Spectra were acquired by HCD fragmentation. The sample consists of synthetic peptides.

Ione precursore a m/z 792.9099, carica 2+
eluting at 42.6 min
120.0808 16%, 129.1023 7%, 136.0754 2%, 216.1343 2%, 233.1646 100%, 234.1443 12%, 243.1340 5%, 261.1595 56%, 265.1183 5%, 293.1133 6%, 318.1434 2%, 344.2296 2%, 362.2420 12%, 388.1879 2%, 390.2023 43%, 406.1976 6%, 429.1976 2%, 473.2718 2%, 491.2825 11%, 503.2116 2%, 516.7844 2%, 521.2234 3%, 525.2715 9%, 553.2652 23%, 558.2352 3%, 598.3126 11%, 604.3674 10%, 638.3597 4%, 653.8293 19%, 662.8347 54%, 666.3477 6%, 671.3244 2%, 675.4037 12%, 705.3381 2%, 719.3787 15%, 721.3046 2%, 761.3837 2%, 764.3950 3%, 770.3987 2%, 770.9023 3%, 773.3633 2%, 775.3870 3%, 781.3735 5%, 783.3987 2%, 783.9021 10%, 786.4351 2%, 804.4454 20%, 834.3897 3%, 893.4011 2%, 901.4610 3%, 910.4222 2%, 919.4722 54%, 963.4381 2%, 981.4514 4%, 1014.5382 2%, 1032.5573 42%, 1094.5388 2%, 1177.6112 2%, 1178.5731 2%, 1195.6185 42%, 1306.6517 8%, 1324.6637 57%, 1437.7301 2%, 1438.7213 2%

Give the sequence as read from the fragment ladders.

Precursor (2+) at m/z 792.9099: neutral mass 1583.805 Da.

y-ion series, C-terminus onward, starting at 19.018 (water plus a proton):
y2 234.1443: +215.1265 = a gap that may be K + S (this step gives no order)
y3 362.2420: +128.0977 = K
y4 491.2825: +129.0405 = E
y5 604.3674: +113.0849 = L/I
y6 675.4037: +71.0363 = A
y7 804.4454: +129.0417 = E
y8 919.4722: +115.0268 = D
y9 1032.5573: +113.0851 = L/I
y10 1195.6185: +163.0612 = Y
y11 1324.6637: +129.0452 = E
Interval from the last y ion to the full peptide (MH+): 260.15 = a gap that may be F + L/I (this step gives no order)

The b ions, taken from the N-terminus, build up from a proton (1.007):
b2 261.1595: +260.1522 = a gap that may be F + L/I (this step gives no order)
b3 390.2023: +129.0428 = E
b4 553.2652: +163.0629 = Y
b5 666.3477: +113.0825 = L/I
b6 781.3735: +115.0258 = D
b7 910.4222: +129.0487 = E
b8 981.4514: +71.0292 = A
b9 1094.5388: +113.0874 = L/I
b ion 1438.7213: +344.1825 = an unresolved gap
From the last b ion up to MH+ less water: 128.08 = K

Given the precursor mass, the b ion at 1438.7213 and the y ion at 234.1443 break bonds that are 87.05 apart: S

Putting the steps together: <gap 260.1522>EYLDEALEKSK. This is not a full sequence. L = Leu or Ile.

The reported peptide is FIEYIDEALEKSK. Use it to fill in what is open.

Gap 260.1522 -> FI (260.152)
Calculated mass 1583.808 Da; observed 1583.805 Da.

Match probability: 0.99
Annotated peaks:
mz,ion
120.0808,immonium F
129.1023,y1-H2O
136.0754,immonium Y
216.1343,y2-H2O
233.1646,a2
234.1443,y2
243.1340,internal IE
261.1595,b2
265.1183,internal EY-CO
293.1133,internal EY
344.2296,y3-H2O
362.2420,y3
388.1879,internal IEY-H2O
390.2023,b3
406.1976,internal IEY
429.1976,internal IDEA
473.2718,y4-H2O
491.2825,y4
516.7844,y9 2+
521.2234,internal EYID
525.2715,a4
553.2652,b4
598.3126,y10 2+
604.3674,y5
653.8293,y11-H2O 2+
662.8347,y11 2+
666.3477,b5
675.4037,y6
719.3787,y12 2+
781.3735,b6
783.9021,parent-H2O 2+
786.4351,y7-H2O
804.4454,y7
901.4610,y8-H2O
910.4222,b7
919.4722,y8
963.4381,b8-H2O
981.4514,b8
1014.5382,y9-H2O
1032.5573,y9
1094.5388,b9
1177.6112,y10-H2O
1195.6185,y10
1306.6517,y11-H2O
1324.6637,y11
1438.7213,b12